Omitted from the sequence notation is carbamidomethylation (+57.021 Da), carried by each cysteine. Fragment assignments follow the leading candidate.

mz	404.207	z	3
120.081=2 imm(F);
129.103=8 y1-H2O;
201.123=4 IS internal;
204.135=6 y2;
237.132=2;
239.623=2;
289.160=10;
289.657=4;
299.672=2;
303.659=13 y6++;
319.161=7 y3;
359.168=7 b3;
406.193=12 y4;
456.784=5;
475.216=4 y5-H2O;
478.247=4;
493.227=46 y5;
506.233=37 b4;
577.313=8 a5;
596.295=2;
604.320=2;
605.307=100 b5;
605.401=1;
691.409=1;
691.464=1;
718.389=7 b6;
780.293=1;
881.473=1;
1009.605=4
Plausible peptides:
1. SRDFVISSDGK: confident
Calculated monoisotopic mass: 1209.5990 Da; Share of listed intensity explained: 86%; Bond coverage: 7 of 10; From protein: protein-disulfide reductase (LOC101490441, A0A1S3EEU9); Position in protein: 179-189; Taxon: Cicer arietinum; Neutral mass: 1209.599 Da; Order not fixed by the main ion series: S1-D3, G10-K11

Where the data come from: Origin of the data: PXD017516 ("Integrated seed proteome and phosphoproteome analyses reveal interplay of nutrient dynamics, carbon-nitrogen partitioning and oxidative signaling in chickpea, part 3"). Sample: Cicer arietinum. Phosphoproteome study of chickpea seeds across three sequential developmental phases (nutrient synthesis, accumulation and utilization), spanning the photoheterotrophic developing seed to mature and germinating seeds. TiO2-enriched phosphopeptides from each phase were analysed in triplicate. The proteins were cleaved with trypsin. The instrument used was TripleTOF 6600.